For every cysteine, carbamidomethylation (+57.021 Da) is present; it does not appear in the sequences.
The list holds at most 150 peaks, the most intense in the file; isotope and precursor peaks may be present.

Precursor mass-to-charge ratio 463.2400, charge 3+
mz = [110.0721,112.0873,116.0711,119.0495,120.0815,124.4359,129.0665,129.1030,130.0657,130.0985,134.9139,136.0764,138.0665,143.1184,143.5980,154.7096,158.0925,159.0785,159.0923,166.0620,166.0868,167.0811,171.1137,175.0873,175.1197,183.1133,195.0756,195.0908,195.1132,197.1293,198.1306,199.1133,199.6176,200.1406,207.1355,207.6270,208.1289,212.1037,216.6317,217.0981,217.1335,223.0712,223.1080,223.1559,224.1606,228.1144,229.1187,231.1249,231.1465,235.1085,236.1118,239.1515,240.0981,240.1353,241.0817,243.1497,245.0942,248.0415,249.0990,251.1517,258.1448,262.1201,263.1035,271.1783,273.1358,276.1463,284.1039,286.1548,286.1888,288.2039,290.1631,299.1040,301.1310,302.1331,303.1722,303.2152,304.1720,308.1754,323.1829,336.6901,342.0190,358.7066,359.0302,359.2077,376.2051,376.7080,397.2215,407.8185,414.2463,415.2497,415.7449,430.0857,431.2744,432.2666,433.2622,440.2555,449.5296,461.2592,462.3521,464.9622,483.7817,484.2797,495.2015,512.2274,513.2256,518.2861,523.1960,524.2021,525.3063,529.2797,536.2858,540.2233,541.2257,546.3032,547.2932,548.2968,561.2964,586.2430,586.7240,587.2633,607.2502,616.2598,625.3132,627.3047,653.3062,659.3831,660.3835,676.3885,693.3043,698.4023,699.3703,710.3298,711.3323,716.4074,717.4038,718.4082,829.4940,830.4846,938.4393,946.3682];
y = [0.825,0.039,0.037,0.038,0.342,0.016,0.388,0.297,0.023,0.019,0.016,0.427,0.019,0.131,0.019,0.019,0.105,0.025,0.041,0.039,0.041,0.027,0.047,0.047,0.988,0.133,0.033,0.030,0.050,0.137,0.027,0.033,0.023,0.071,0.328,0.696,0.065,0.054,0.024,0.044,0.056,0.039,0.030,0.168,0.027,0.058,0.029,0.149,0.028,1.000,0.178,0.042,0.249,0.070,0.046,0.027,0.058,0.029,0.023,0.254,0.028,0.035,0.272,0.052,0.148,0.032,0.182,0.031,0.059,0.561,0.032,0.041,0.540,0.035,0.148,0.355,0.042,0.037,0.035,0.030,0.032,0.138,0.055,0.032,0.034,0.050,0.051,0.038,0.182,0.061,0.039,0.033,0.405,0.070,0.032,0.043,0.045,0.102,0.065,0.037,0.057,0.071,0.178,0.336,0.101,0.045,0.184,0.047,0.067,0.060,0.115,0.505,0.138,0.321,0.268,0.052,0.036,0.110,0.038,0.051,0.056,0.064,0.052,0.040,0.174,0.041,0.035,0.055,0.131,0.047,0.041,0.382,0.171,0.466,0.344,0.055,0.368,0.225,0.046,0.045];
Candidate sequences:
- EQYHLGLDQKR as its M+1 isotope	0.90
Chemical formula: C60H95N19O19; Monoisotopic mass: 1385.7052 Da; Intensity explained: 49%; Cleavages seen: 8 of 10; Source protein: Beta-glucuronidase (GUSB, P08236); Species: Homo sapiens; Neutral mass: 1386.698 Da (M+1 peak)
Identified fragments: 175.1197 [y(1)], 303.2152 [y(2)], 431.2744 [y(3)], 546.3032 [y(4)], 659.3831 [y(5)], 716.4074 [y(6)], 358.7066 [y(6)++], 829.4940 [y(7)], 483.7817 [y(8)++], 158.0925 [y(1)-NH3], 286.1888 [y(2)-NH3], 143.5980 [y(2)-NH3++], 414.2463 [y(3)-NH3], 207.6270 [y(3)-NH3++], 529.2797 [y(4)-NH3], 698.4023 [y(6)-H2O], 240.0981 [b(2)-H2O], 241.0817 [b(2)-NH3], 540.2233 [b(4)-H2O], 653.3062 [b(5)-H2O], 710.3298 [b(6)-H2O], 938.4393 [b(8)-H2O], 143.1184 [internal-LG-CO], 171.1137 [internal-LG], 223.1559 [internal-HL-CO], 229.1187 [internal-LD], 251.1517 [internal-HL], 273.1358 [internal-YH-CO], 301.1310 [internal-YH], 308.1754 [internal-HLG], 110.0721 [immonium H], 112.0873 [immonium R-NH3], 136.0764 [immonium Y], 208.1289 [y(3)-NH3++ isotope], 224.1606 [internal-HL-CO isotope], 302.1331 [internal-YH isotope], 359.2077 [y(6)++ isotope], 415.2497 [y(3)-NH3 isotope], 484.2797 [y(8)++ isotope], 541.2257 [b(4)-H2O isotope], 660.3835 [y(5) isotope], 711.3323 [b(6)-H2O isotope]

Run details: This sample is of Homo sapiens origin. Fragmented by HCD.